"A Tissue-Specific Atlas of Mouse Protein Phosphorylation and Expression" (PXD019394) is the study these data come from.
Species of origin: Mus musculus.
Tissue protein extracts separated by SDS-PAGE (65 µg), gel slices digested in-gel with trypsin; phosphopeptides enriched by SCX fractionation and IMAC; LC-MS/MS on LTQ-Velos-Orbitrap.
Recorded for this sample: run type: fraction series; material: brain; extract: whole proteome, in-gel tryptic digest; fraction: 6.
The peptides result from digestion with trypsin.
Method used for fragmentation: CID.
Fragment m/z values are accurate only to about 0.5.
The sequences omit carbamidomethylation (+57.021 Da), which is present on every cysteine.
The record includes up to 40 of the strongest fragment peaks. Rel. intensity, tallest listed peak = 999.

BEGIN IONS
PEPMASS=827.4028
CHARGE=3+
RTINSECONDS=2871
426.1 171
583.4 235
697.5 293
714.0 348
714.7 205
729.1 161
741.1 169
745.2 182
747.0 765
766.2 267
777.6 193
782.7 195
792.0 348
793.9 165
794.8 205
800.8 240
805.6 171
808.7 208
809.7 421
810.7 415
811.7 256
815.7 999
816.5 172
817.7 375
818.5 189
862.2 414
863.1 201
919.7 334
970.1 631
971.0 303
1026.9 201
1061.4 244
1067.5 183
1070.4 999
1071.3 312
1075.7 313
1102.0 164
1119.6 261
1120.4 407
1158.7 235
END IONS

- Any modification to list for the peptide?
  No, there is none to report.

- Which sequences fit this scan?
    ELVSLTDHESEEHYHLTEALK [99%]

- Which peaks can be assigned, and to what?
  714.0 y18^3, 729.1 y12^2, 747.0 y19^3, 793.9 y13^2, 862.2 y14^2, 919.7 y15^2, 970.1 y16^2, 1026.9 y17^2, 1070.4 y18^2, 1075.7 b18^2, 1102.0 b19-H2O^2, 1119.6 y19^2, 1158.7 b20-H2O^2

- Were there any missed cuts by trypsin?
  No missed sites.

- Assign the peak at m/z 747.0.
  m/z 747.0 is identified as y19^3, representing the last 19 residues (VSLTDHESEEHYHLTEALK), charge 3+.

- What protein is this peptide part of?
  Rho guanine nucleotide exchange factor TIAM2 (Tiam2, Q6ZPF3), residues 1282 to 1302.

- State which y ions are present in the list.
  y12, y13, y14, y15, y16, y17, y18 and y19.